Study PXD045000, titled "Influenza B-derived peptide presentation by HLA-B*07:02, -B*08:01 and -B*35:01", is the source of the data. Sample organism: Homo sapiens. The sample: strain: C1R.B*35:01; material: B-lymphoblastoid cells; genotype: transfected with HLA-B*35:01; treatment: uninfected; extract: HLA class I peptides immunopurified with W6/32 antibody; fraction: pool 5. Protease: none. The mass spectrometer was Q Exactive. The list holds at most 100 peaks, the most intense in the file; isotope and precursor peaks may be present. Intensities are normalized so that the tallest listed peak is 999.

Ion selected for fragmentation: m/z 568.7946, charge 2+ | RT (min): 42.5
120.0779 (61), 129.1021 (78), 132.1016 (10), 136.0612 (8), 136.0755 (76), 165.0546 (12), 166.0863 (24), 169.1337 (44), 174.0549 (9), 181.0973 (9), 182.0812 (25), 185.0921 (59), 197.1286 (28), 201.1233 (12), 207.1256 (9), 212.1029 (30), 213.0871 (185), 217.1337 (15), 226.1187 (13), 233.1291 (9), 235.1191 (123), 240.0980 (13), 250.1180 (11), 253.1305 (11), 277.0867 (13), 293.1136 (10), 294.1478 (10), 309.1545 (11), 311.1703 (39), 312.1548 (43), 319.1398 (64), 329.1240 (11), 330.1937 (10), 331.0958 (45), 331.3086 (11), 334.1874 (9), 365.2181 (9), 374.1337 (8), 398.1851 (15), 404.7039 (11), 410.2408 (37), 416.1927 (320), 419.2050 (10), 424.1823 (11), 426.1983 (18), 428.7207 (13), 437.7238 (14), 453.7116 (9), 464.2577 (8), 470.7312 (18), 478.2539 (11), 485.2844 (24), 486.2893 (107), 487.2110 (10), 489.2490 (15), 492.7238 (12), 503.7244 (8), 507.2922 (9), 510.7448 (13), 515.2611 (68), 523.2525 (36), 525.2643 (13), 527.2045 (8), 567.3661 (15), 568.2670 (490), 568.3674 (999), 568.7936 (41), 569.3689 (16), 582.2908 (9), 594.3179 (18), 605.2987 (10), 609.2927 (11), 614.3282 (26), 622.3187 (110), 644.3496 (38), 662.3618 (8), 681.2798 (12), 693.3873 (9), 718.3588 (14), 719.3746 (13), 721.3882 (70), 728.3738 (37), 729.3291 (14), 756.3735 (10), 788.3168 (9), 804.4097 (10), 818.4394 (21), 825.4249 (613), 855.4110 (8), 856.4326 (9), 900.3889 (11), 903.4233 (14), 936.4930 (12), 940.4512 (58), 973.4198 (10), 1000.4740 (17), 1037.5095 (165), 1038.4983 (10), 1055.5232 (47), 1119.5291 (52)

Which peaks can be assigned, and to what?
136.08: imm Y
169.13: a_2
182.08: y_1
185.09: internal PD-CO
197.13: b_2
207.13: internal PH-CO
212.10: internal PN
213.09: internal PD
235.12: internal PH
294.15: b_3-H2O
311.17: internal PNV
312.15: b_3
319.14: y_2
334.19: internal VPH
398.19: y_3-H2O
404.70: y_7-NH3++
410.24: internal PNVV
416.19: y_3
424.18: internal PDPN
426.20: internal DPNV
470.73: y_8++
478.25: b_9++
507.29: internal PNVVP
510.74: y_9-NH3++
515.26: y_4
523.25: b_5
568.79: p++
605.30: b_6-NH3
614.33: y_5
622.32: b_6
644.35: internal PNVVPH
721.39: b_7
728.37: y_6
818.44: b_8
825.42: y_7
940.45: y_8
1037.51: y_9

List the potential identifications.
VPDPNVVPHY
Posterior probability: 99%

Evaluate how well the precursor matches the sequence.
The calculated value is m/z 568.7904, and the resulting error is +7.4 ppm.

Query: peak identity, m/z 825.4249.
m/z 825.4249 is y_7: the last 7 residues (PNVVPHY), charge 1+.

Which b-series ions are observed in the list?
b2, b3, b5, b6, b7, b8 and b9.